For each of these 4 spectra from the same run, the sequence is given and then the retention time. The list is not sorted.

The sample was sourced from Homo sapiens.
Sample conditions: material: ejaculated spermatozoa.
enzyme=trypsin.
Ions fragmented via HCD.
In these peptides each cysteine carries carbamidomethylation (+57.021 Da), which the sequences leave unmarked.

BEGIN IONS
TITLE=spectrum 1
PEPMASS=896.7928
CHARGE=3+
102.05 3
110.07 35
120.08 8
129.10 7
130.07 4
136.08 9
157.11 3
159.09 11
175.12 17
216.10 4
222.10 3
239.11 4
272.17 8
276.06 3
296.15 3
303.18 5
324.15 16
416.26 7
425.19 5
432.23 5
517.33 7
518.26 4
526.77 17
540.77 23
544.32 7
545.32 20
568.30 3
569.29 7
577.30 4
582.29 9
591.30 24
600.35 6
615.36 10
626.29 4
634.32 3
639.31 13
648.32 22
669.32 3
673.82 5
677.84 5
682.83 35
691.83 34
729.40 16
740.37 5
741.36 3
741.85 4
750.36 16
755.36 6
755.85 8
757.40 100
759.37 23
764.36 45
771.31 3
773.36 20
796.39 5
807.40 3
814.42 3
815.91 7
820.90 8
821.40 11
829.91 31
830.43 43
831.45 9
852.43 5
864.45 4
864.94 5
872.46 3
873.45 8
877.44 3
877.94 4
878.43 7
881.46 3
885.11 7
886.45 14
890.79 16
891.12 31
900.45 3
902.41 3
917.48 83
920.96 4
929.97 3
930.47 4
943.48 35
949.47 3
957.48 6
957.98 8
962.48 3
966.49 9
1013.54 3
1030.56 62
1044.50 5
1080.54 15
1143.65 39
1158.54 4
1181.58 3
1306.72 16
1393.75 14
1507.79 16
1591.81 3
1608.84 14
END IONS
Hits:
1) RFQLPDWHTNSYLLSTNAQLQR (99%)
Peak identities: {"110.07": "imm H", "120.08": "imm F", "136.08": "imm Y", "157.11": "y1-18", "159.09": "imm W", "175.12": "y1", "216.10": "TN internal", "239.11": "HT internal", "296.15": "WH-28 internal", "303.18": "y2", "324.15": "WH internal", "416.26": "y3", "425.19": "WHT internal", "432.23": "b3", "517.33": "a4", "540.77": "b8^2+", "544.32": "y4", "545.32": "b4", "582.29": "b9-18^2+", "591.30": "b9^2+", "615.36": "y5", "639.31": "b10-18^2+", "648.32": "b10^2+", "682.83": "b11-18^2+", "691.83": "b11^2+", "729.40": "y6", "740.37": "b6-17", "757.40": "b6", "764.36": "b12-18^2+", "773.36": "b12^2+", "820.90": "b13-18^2+", "821.40": "b13-17^2+", "829.91": "b13^2+", "864.45": "y15-18^2+", "864.94": "y15-17^2+", "873.45": "y15^2+", "877.44": "b14-18^2+", "877.94": "b14-17^2+", "886.45": "b14^2+", "890.79": "parent-18^3+", "891.12": "parent-17^3+", "900.45": "y8-17", "917.48": "y8", "920.96": "b15-18^2+", "929.97": "b15^2+", "930.47": "b15^2+ isotope", "943.48": "b7", "957.48": "y16-18^2+", "957.98": "y16-17^2+", "966.49": "y16^2+", "1013.54": "y9-17", "1030.56": "y9", "1080.54": "b8", "1143.65": "y10", "1181.58": "b9", "1306.72": "y11", "1393.75": "y12", "1507.79": "y13", "1591.81": "y14-17", "1608.84": "y14"}
tR = 64.1 min

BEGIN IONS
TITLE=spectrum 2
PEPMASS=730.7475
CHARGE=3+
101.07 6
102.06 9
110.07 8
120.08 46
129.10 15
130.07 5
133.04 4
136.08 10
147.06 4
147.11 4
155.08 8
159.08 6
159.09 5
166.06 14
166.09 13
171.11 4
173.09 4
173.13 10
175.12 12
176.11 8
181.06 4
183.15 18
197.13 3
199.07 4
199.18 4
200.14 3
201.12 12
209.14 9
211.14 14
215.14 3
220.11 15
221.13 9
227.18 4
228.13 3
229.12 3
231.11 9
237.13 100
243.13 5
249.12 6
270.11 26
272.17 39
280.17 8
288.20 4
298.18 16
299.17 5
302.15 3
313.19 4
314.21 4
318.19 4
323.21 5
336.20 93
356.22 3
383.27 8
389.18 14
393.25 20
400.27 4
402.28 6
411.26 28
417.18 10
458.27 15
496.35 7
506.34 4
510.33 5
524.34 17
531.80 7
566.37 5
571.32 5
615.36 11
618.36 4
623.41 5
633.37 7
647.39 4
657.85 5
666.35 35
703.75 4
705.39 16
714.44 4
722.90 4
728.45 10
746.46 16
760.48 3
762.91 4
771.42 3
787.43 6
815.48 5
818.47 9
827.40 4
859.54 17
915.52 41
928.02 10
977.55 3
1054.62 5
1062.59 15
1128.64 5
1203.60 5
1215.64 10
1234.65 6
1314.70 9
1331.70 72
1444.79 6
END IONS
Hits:
1) VHVPISIIPGDFPLSSEVRK (99%)
Peak identities: {"102.06": "imm E", "110.07": "imm H", "120.08": "imm F", "129.10": "y1-18", "147.11": "y1", "155.08": "PG internal", "173.13": "IS-28 internal", "183.15": "PI-28 internal", "197.13": "VP internal", "199.18": "II-28 internal", "201.12": "IS internal", "209.14": "a2", "211.14": "PI internal", "227.18": "II internal", "229.12": "EV internal", "237.13": "b2", "270.11": "PGD internal", "280.17": "PIS-18 internal", "298.18": "PIS internal", "314.21": "ISI internal", "318.19": "b3-18", "336.20": "b3", "402.28": "y3", "411.26": "PISI internal", "417.18": "PGDF internal", "458.27": "y8^2+", "524.34": "PISII internal", "531.80": "y9^2+", "615.36": "b6-18", "618.36": "y5", "633.37": "b6", "666.35": "y12^2+", "705.39": "y6", "722.90": "y13^2+", "728.45": "b7-18", "746.46": "b7", "818.47": "y7", "859.54": "b8", "915.52": "y8", "928.02": "y17^2+", "977.55": "y18^2+", "1062.59": "y9", "1128.64": "b11", "1234.65": "y11", "1331.70": "y12", "1444.79": "y13"}
tR = 66.1 min

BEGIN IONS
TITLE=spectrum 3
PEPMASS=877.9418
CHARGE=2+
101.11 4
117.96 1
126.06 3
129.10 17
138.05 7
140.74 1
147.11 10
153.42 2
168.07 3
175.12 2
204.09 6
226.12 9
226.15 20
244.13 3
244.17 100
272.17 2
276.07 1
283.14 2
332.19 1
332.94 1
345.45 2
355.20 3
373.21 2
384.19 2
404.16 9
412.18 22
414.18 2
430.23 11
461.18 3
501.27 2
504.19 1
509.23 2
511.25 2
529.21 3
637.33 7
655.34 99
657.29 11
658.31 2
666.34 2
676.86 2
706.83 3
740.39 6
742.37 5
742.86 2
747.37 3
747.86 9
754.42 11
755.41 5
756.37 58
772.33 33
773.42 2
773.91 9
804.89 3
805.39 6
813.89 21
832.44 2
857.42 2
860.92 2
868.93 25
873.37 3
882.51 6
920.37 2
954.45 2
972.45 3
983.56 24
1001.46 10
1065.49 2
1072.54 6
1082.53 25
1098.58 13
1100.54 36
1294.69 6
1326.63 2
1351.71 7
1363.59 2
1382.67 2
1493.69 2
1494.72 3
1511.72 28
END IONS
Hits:
1) KDCGPVDTKVPGAGEPK (99%)
Peak identities: {"101.11": "a1", "129.10": "y1-18", "147.11": "y1", "226.12": "b2-18", "226.15": "y2-18", "244.13": "b2", "244.17": "y2", "276.07": "DC internal", "283.14": "PGAG internal", "355.20": "y3-18", "373.21": "y3", "404.16": "b3", "412.18": "PGAGE internal", "414.18": "CGPV internal", "430.23": "y4", "461.18": "b4", "501.27": "y5", "509.23": "PGAGEP internal", "637.33": "y7-18", "655.34": "y7", "657.29": "b6", "747.37": "b15-18^2+", "747.86": "b15-17^2+", "754.42": "y8", "756.37": "b15^2+", "772.33": "b7", "804.89": "b16^2+", "805.39": "y16-17^2+", "813.89": "y16^2+", "868.93": "parent-18^2+", "873.37": "b8", "882.51": "y9", "983.56": "y10", "1001.46": "b9", "1072.54": "a10", "1082.53": "b10-18", "1098.58": "y11", "1100.54": "b10", "1294.69": "y13", "1351.71": "y14", "1382.67": "b14", "1493.69": "b15-18", "1494.72": "y15-17", "1511.72": "b15"}
tR = 19.6 min

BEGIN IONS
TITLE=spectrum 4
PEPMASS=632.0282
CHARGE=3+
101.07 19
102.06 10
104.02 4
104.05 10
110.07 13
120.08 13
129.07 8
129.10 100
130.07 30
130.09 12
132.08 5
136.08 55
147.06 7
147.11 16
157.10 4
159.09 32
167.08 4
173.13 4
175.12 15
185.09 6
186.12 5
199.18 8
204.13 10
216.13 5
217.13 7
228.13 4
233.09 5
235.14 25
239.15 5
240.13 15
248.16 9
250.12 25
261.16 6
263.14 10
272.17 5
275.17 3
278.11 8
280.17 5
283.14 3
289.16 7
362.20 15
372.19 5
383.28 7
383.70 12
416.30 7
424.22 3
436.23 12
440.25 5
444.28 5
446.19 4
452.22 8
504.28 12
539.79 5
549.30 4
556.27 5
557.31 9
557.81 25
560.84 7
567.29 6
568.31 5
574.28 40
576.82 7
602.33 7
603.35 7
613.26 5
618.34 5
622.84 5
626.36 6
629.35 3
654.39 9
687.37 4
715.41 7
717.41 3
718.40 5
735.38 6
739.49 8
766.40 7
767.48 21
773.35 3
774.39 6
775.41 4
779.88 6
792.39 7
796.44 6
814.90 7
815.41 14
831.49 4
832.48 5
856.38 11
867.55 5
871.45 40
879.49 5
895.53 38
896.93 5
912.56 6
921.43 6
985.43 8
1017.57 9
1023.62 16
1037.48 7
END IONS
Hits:
1) LIRPSSLQKPSIPN(+0.98)SAGK (99%)
Peak identities: {"101.07": "imm Q", "129.10": "y1-18", "130.09": "y1-17", "147.11": "y1", "186.12": "y2-18", "199.18": "a2", "204.13": "y2", "275.17": "y3", "362.20": "y4", "383.28": "b3", "436.23": "y9^2+", "556.27": "y6-18", "560.84": "b10^2+", "574.28": "y6", "654.39": "b6", "687.37": "y7", "767.48": "b7", "774.39": "y8", "871.45": "y9", "895.53": "b8", "1023.62": "b9"}
tR = 39.5 min